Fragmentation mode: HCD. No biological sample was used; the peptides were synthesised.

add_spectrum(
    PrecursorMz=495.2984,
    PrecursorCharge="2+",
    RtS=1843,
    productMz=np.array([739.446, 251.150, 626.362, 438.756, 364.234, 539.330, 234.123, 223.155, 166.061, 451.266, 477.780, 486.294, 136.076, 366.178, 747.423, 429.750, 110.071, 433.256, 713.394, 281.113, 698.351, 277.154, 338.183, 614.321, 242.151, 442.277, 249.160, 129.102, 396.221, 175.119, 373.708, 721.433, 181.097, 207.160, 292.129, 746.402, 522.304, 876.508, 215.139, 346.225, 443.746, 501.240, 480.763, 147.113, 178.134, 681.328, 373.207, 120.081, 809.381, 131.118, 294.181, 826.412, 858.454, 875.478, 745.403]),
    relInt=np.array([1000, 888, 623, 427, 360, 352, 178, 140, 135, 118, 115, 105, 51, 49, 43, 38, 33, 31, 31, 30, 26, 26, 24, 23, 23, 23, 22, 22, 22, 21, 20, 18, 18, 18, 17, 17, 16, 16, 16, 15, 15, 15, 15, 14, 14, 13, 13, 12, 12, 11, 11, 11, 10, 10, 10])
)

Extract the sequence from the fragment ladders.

Since the precursor at m/z 495.2984 has charge 2+, its neutral mass is 988.582 Da.

The y series goes from the C-terminus, and its starting value is water plus a proton (19.018):
y1 175.119: +156.101 = R
y 442.277: +267.158 = a gap that this step does not resolve
y 539.330: +97.053 = P
y 626.362: +87.032 = S
y 739.446: +113.084 = L/I
y 876.508: +137.062 = H
From the final y ion to the whole peptide (MH+): 113.08 = L/I

b series, reading in from the N-terminus, initial value a proton (1.007):
b2 251.150: +250.143 = a mass that would fit H + L/I
b3 364.234: +113.084 = L/I
b4 451.266: +87.032 = S

So far the sequence reads LHLSP[267.158]R, with masses in place of the unread parts. Leu and Ile weigh the same, so both are written L.

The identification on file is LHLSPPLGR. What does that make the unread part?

Gap 267.158 -> PLG (267.158)
The peptide's calculated mass is 988.582 Da.

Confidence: 99%
Fragment ions: 175.119 = y1; 442.277 = y4; 539.330 = y5; 626.362 = y6; 739.446 = y7; 876.508 = y8; 438.756 = y8 2+; 251.150 = b2; 364.234 = b3; 451.266 = b4; 522.304 = y5-NH3; 721.433 = y7-H2O; 429.750 = y8-H2O 2+; 346.225 = b3-H2O; 433.256 = b4-H2O; 223.155 = a2; 486.294 = parent-H2O 2+; 338.183 = int HLS; 110.071 = Imm-H